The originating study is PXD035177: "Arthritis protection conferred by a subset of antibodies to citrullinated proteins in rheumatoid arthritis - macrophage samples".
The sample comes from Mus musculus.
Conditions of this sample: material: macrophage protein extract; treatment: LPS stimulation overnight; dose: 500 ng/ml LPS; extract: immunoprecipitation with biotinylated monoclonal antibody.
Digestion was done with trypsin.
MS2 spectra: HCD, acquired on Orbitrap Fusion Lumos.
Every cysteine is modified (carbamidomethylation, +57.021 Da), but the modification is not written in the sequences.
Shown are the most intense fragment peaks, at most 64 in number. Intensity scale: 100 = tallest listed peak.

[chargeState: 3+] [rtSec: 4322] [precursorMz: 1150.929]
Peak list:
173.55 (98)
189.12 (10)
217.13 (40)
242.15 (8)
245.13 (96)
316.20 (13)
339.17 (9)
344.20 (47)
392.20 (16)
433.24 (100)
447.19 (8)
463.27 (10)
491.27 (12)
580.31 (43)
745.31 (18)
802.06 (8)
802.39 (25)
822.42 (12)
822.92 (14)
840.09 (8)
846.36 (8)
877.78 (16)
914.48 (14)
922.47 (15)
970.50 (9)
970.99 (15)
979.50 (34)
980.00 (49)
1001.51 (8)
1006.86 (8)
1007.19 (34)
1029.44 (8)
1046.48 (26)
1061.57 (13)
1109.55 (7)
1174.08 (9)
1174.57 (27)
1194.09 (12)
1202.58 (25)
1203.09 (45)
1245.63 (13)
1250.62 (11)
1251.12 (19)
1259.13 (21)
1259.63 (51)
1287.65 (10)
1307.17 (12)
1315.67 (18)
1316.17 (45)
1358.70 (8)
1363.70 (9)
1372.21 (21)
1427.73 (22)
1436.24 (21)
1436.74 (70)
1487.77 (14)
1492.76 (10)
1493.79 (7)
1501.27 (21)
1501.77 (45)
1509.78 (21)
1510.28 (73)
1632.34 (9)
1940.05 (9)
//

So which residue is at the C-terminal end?
A = alanine.

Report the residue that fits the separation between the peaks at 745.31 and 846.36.
The distance between the peaks is 101.05, which fits the residue mass of threonine (T), 101.05.

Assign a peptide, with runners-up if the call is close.
QSREEDTSLKLENLSLNPYEGLLLQFPFVA - near certain

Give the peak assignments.
189.12 [y2] | 433.24 [y4] | 580.31 [y5] | 745.31 [b6] | 846.36 [b7] | 1046.48 [b9] | 1174.57 [b10] | 1287.65 [b11] | 822.42 [b14^2+] | 922.47 [b16^2+] | 979.50 [b17^2+] | 1109.55 [b19^2+] | 1174.08 [b20^2+] | 1202.58 [b21^2+] | 1259.13 [b22^2+] | 1315.67 [b23^2+] | 1372.21 [b24^2+] | 1436.24 [b25^2+] | 1509.78 [b26^2+] | 1029.44 [b9-NH3] | 970.50 [b17-H2O^2+] | 970.99 [b17-NH3^2+] | 1250.62 [b22-NH3^2+] | 1307.17 [b23-NH3^2+] | 1363.70 [b24-NH3^2+] | 1427.73 [b25-NH3^2+] | 1501.27 [b26-NH3^2+] | 344.20 [internal PFV] | 392.20 [internal FPF] | 447.19 [internal PYEG] | 491.27 [internal FPFV] | 822.92 [b14^2+ M+1] | 980.00 [b17^2+ M+1] | 1203.09 [b21^2+ M+1] | 1251.12 [b22-NH3^2+ M+1] | 1259.63 [b22^2+ M+1] | 1316.17 [b23^2+ M+1] | 1501.77 [b26-NH3^2+ M+1] | 1510.28 [b26^2+ M+1]

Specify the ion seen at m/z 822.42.
The signal at m/z 822.42 corresponds to b14^2+, namely the first 14 residues (QSREEDTSLKLENL), charge 2+.

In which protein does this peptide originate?
Amino acid transporter heavy chain SLC3A2 (Slc3a2, P10852), residues 497 to 526.

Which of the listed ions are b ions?
b6, b7, b9, b10, b11, b14, b16, b17, b19, b20, b21, b22, b23, b24, b25 and b26.

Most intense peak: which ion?
Peak at m/z 433.24, assigned y4: the last 4 residues (PFVA), charge 1+.